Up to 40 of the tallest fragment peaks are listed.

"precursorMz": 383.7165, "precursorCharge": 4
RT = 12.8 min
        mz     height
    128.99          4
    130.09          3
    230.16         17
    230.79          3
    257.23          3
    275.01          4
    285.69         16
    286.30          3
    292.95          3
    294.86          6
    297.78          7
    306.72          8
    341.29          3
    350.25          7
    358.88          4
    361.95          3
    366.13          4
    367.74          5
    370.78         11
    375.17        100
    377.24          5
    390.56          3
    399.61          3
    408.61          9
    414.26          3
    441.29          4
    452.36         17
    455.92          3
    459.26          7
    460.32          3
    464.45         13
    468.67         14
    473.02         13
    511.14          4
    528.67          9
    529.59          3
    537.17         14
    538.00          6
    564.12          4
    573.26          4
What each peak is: 275.01 [y2], 459.26 [y4], 230.16 [y4++], 452.36 [y8++], 468.67 [y12+++], 414.26 [b3], 473.02 [b8++], 537.17 [b9++], 408.61 [y7++ or b7++], 528.67 [b9-NH3++ or b9-H2O++]
Peptide: KRESQSVEEALKK
Certainty: firm
Modified residues: none
Formula: C64H114N20O23
Matched intensity: 30%
Bond coverage: 6 of 12
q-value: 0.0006
Protein's organism: Homo sapiens
Precursor neutral mass: 1530.837 Da
Residues the ladder does not order: R2-E3, S4-Q5, S6-E8, A10-L11

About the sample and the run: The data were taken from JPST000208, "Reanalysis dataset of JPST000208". The analysed material came from Homo sapiens. The digest was prepared with trypsin. Which instrument? LTQ Orbitrap Velos. Fragment masses are of low resolution, good to about 0.5 m/z.